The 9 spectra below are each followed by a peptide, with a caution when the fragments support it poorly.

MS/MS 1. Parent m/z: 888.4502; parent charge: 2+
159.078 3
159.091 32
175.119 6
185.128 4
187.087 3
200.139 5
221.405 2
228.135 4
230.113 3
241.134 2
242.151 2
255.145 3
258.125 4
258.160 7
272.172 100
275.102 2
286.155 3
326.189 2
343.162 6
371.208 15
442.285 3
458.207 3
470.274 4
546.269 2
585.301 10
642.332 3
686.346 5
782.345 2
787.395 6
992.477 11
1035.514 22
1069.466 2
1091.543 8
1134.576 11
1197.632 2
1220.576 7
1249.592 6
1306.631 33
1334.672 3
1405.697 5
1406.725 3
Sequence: LAWVGDVFTTTPTDPR (confidence 0.99)
Calculated monoisotopic mass: 1774.8890 Da | Taxon: Mus musculus | Stretches of unproven order: L1-A2, G5-D6, F8-T9, P12-D14
Labelled peaks:
272.172,y2
1306.631,y12
159.091,imm. W
1035.514,y9
371.208,b3
1134.576,y10
585.301,y5
258.160,WV-CO internal
787.395,y7
175.119,y1
1405.697,y13
686.346,y6
470.274,b4
185.128,b2
258.125,AW internal
255.145,y2-NH3
286.155,WV internal
642.332,b6
442.285,a4
458.207,WVGD internal

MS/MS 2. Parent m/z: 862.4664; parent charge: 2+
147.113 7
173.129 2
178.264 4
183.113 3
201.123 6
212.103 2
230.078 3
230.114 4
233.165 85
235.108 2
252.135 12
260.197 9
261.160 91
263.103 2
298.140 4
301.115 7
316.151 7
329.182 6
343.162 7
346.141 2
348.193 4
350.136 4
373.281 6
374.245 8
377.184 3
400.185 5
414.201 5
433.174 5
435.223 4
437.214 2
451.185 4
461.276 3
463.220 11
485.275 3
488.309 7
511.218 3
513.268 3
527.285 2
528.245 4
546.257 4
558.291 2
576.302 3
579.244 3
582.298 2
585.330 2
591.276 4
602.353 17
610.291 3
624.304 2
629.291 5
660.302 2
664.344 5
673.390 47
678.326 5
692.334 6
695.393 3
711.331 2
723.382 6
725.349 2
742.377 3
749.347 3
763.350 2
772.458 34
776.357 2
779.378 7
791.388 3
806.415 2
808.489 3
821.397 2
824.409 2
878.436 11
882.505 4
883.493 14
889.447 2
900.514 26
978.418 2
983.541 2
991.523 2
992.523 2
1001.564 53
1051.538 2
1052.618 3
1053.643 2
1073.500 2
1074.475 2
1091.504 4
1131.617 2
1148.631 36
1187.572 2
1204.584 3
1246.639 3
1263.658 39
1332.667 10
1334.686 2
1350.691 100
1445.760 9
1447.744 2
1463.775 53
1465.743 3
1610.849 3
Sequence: FLISDQ[Deamidated]PHSIDPLLK (confidence 0.25) / anything else (confidence 0.75)
Labelled peaks:
1350.691,y12
261.160,b2
233.165,a2
1463.775,y13
1263.658,y11
1148.631,y10
1445.760,y13-H2O
260.197,y2
374.245,b3
147.113,y1
316.151,ISD internal
201.123,IS internal
723.382,y13-H2O^2
373.281,y3
298.140,ISD-H2O internal
576.302,b5
1246.639,y11-NH3
461.276,b4
183.113,IS-H2O internal
558.291,b5-H2O
173.129,IS-CO internal

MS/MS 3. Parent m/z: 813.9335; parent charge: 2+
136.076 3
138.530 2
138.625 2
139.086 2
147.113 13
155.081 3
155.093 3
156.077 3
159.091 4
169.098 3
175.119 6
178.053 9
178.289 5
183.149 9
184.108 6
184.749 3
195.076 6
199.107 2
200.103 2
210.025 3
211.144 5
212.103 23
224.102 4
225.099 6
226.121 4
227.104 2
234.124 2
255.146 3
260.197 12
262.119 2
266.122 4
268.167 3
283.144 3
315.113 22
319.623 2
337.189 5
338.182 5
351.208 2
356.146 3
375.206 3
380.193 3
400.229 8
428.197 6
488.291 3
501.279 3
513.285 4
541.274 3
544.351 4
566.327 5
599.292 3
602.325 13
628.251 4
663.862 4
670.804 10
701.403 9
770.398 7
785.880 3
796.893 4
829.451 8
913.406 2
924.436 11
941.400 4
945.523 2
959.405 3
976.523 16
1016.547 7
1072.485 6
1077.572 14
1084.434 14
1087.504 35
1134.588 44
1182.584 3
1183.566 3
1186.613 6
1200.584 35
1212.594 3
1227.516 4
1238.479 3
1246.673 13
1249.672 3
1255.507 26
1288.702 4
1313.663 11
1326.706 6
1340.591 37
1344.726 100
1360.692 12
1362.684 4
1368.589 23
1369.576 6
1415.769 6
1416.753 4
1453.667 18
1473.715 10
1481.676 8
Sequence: [Carbamidomethyl]-GPAPLGTFQVTTPQR (confidence 0.70) / anything else (confidence 0.30)
Labelled peaks:
1344.726,y12
1134.588,y10
212.103,b2
976.523,y8
1077.572,y9
602.325,y5
701.403,y6
829.451,y7
400.229,y3
1326.706,y12-H2O
1415.769,y13
184.108,a2
175.119,y1
663.862,y12-H2O^2
283.144,b3
375.206,FQV internal
501.279,y4
268.167,PLG internal
380.193,b4
255.146,a3

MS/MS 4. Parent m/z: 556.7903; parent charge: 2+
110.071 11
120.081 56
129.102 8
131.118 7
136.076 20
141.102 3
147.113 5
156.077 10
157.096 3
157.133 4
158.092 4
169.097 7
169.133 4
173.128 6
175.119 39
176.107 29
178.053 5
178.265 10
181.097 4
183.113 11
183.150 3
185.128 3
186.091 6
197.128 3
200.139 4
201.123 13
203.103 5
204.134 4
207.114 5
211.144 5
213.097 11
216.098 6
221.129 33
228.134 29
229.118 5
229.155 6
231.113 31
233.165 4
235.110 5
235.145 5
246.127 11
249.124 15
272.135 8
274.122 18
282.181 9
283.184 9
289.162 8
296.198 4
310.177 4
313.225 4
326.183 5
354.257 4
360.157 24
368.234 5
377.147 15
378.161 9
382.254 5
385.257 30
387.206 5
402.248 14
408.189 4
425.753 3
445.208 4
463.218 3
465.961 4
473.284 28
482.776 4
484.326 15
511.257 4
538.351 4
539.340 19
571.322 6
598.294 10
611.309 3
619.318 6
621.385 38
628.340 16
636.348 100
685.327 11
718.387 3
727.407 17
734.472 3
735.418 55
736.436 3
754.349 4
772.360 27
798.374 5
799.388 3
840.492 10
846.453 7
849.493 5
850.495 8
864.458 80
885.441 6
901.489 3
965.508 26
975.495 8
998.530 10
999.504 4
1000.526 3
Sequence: GGLLSSSANLGH (confidence 0.90)
Calculated monoisotopic mass: 1111.5622 Da | Taxon: Mus musculus | Stretches of unproven order: A8-N9
Labelled peaks:
228.134,b3
772.360,y8
685.327,y7
213.097,y2
110.071,imm. H
998.530,y10
156.077,y1
598.294,y6
885.441,y9
326.183,y3
200.139,a3
754.349,y8-H2O
511.257,y5

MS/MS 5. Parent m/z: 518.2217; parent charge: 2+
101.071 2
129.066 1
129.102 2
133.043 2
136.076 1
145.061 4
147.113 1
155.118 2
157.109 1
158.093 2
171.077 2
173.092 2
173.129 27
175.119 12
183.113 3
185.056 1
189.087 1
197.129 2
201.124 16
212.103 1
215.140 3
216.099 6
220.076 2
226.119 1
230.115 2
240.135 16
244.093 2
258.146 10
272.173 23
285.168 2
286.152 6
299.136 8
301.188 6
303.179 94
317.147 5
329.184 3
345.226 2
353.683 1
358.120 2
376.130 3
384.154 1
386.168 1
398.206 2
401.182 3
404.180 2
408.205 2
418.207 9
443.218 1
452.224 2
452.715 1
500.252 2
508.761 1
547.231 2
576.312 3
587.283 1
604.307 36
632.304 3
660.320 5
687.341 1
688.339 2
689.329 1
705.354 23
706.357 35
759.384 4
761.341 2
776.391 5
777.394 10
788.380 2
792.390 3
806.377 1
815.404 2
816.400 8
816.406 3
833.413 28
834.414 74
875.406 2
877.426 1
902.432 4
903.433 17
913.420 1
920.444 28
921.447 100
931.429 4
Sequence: C[Carbamidomethyl]SQIC[Carbamidomethyl]DPR (confidence 0.80) / anything else (confidence 0.20)
Labelled peaks:
272.173,y2
175.119,y1
660.320,y5
376.130,b3
220.076,a2
875.406,y7
788.380,y6
133.043,a1
101.071,imm. Q
358.120,b3-H2O
547.231,y4
158.093,y1-NH3
157.109,y1-H2O

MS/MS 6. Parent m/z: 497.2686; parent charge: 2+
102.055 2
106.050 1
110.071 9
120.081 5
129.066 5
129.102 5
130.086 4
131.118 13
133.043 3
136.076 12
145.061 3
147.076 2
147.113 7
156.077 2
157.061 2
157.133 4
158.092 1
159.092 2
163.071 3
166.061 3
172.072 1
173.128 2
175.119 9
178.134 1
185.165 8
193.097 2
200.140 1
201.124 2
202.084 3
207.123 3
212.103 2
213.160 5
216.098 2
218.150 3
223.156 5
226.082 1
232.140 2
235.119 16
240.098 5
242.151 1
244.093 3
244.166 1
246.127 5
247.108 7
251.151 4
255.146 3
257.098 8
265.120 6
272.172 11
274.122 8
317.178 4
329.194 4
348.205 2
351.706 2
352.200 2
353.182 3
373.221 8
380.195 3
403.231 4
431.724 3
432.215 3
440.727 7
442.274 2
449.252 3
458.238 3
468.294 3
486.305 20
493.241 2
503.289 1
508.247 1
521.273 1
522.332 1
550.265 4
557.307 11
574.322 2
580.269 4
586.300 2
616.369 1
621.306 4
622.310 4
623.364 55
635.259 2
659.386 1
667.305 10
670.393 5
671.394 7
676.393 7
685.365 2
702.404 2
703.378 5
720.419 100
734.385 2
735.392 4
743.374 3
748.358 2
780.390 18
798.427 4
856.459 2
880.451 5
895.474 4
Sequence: IC[Carbamidomethyl]PHLTPR (confidence 0.99)
Calculated monoisotopic mass: 992.5226 Da | Taxon: Mus musculus | Stretches of unproven order: none
Labelled peaks:
720.419,y6
623.364,y5
486.305,y4
235.119,PH internal
272.172,y2
110.071,imm. H
175.119,y1
373.221,y3
274.122,b2
440.727,y7^2
246.127,a2
223.156,HL-CO internal
880.451,y7
251.151,HL internal
468.294,y4-H2O
255.146,y2-NH3
449.252,PHLT internal
432.215,y7-NH3^2
431.724,y7-H2O^2
133.043,imm. C(cam)
207.123,PH-CO internal
352.200,y6-NH3^2
351.706,y6-H2O^2
702.404,y6-H2O
348.205,PHL internal
158.092,y1-NH3

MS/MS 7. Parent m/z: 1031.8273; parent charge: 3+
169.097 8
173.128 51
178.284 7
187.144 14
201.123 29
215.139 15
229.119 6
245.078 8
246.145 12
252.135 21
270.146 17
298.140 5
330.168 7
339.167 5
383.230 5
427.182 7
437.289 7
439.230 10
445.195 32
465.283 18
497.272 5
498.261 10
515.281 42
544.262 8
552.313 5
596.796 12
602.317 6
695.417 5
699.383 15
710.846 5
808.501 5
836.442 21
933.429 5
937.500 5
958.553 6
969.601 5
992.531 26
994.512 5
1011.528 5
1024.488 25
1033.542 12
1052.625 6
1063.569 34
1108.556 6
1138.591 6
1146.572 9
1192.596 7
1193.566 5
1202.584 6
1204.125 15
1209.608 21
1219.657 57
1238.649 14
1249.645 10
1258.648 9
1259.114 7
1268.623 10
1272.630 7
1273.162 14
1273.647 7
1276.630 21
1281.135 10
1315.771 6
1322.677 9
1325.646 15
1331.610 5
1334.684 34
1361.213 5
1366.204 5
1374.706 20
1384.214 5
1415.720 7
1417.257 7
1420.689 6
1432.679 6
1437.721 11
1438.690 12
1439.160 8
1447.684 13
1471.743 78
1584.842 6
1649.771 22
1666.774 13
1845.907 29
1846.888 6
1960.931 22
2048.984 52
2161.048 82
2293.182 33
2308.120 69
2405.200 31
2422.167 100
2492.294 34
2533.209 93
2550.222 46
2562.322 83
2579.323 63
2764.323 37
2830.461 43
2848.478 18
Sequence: SIEDVQNFLSDC[Carbamidomethyl]TIHDGVAGVHFIYTR (confidence 0.99)
Calculated monoisotopic mass: 3092.4662 Da | Taxon: Mus musculus | Stretches of unproven order: S1-I2, C12-T13, G17-V18, G20-V21, Y25-R27
Labelled peaks:
2422.167,y21
2533.209,y22-NH3
2161.048,y19
1471.743,y13
2308.120,y20
1219.657,y11
173.128,a2
2550.222,y22
2764.323,y24
1334.684,y12
1063.569,y9
445.195,b4
201.123,b2
1845.907,y16
992.531,y8
1024.488,y18^2
1960.931,y17
836.442,y6
699.383,y5
215.139,TI internal
187.144,TI-CO internal
439.230,y3
544.262,b5
245.078,ED internal
330.168,b3
427.182,b4-H2O
1584.842,y14
1202.584,y21-H2O^2
552.313,y4
933.429,b8

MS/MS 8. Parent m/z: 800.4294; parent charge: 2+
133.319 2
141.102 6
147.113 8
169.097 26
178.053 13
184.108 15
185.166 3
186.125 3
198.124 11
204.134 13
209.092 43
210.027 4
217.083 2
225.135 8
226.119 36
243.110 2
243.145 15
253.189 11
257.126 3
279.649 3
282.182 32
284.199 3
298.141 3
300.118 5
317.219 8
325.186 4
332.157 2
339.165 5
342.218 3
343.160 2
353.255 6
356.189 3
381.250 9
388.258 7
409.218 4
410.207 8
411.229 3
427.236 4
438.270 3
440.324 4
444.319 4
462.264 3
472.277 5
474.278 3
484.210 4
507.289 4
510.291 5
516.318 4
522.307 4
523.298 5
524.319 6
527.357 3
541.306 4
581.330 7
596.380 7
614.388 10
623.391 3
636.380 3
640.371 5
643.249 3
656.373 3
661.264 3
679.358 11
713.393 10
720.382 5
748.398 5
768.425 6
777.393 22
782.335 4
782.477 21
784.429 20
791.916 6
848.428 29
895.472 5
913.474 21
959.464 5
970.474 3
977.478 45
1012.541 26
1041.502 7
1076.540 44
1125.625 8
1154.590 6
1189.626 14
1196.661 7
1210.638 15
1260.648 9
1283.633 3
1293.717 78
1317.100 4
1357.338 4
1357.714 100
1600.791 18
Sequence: NKPAIVEAGGM[Oxidation]QALGK (confidence 0.99)
Calculated monoisotopic mass: 1598.8450 Da | Taxon: Mus musculus | Stretches of unproven order: N1-K2, G9-M11
Labelled peaks:
1357.714,y14
1293.717,y14-CH4SO
977.478,y10
1076.540,y11
226.119,b2-NH3
282.182,PAI internal
848.428,y9
1012.541,y11-CH4SO
169.097,PA internal
777.393,y8
913.474,y10-CH4SO
784.429,y9-CH4SO
243.145,b2
1189.626,y12
204.134,y2
679.358,y14^2
713.393,y8-CH4SO
1260.648,y13
381.250,PAIV internal
1125.625,y12-CH4SO
317.219,y3
147.113,y1
225.135,b2-H2O
1196.661,y13-CH4SO
581.330,PAIVEA internal
388.258,y4
141.102,PA-CO internal
791.916,p-NH3^2
524.319,b5
768.425,p-CH4SO^2
510.291,PAIVE internal
959.464,y10-H2O
516.318,y5
507.289,b5-NH3
656.373,y7-CH4SO
623.391,b6
1283.633,b13
284.199,AIV internal
186.125,y2-H2O

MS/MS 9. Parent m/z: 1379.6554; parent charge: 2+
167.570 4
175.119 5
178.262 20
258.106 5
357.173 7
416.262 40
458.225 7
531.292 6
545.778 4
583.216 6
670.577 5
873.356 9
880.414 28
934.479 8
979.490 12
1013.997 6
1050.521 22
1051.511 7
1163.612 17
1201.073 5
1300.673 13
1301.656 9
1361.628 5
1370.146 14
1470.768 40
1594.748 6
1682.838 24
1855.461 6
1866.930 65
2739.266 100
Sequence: QEVTC[Carbamidomethyl]LC[Carbamidomethyl]PSPDGLHLAVGYEDGAIR picked at isotope +1 (confidence 0.99)
Calculated monoisotopic mass: 2756.2898 Da | Taxon: Mus musculus | Stretches of unproven order: Q1-E2, C5-L6, P8-S9, P10-D11, G12-L13, G18-E20, G22-I24
Labelled peaks:
1866.930,y18
1470.768,y14
416.262,y4
880.414,y8
1682.838,y16
1050.521,y10
1163.612,y11
1370.146,p-H2O^2
1300.673,y12
979.490,y9
873.356,b7-H2O
357.173,b3
458.225,b4
1013.997,y19^2
531.292,y5
1201.073,y22^2
175.119,y1
258.106,b2

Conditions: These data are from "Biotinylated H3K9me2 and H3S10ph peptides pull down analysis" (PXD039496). Sample source (organism): Mus musculus. Mouse spermatogonial stem cells were differentiated in vitro for 48 h by co-culture with testicular somatic cells, and lysates were used for pull-down with biotinylated histone H3 peptides. Unmodified H3, H3K9me2 and H3S10ph peptide baits (three replicates each) were compared to identify modification-specific binding proteins. The protein sample was treated with trypsin for digestion. For these measurements the instrument was Orbitrap Fusion Lumos. Fragments with a clear isotope pattern were recalculated as singly charged ions.